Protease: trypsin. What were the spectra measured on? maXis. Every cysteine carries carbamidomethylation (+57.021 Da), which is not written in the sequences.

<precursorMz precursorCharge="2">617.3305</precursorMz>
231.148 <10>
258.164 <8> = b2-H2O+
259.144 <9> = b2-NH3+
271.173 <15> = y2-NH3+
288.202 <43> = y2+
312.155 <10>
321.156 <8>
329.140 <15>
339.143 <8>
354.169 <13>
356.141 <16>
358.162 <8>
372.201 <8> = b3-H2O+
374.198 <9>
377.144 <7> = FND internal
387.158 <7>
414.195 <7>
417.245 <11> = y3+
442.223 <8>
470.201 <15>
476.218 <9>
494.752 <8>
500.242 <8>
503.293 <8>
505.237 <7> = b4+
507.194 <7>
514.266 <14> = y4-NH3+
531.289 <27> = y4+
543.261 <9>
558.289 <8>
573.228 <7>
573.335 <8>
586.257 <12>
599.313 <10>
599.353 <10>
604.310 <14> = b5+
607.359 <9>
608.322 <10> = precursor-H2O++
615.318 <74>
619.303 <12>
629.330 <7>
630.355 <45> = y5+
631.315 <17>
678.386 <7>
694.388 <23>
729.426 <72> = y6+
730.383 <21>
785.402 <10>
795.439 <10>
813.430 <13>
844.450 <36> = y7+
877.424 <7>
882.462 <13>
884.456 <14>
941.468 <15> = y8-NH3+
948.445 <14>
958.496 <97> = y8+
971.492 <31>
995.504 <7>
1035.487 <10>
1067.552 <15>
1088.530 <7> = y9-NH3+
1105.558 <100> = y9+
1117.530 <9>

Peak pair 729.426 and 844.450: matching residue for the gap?
It works out to 115.024, which fits aspartate (D) (residue mass 115.027).

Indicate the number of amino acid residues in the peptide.
The peptide has 10 residues.

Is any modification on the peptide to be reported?
No, none.

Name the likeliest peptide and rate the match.
KFNDVVNEIR
Probability correct: 0.99
Alternatives: none found

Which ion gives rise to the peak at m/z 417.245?
That's y3+ at m/z 417.245, in other words the last 3 residues (EIR), charge 1+.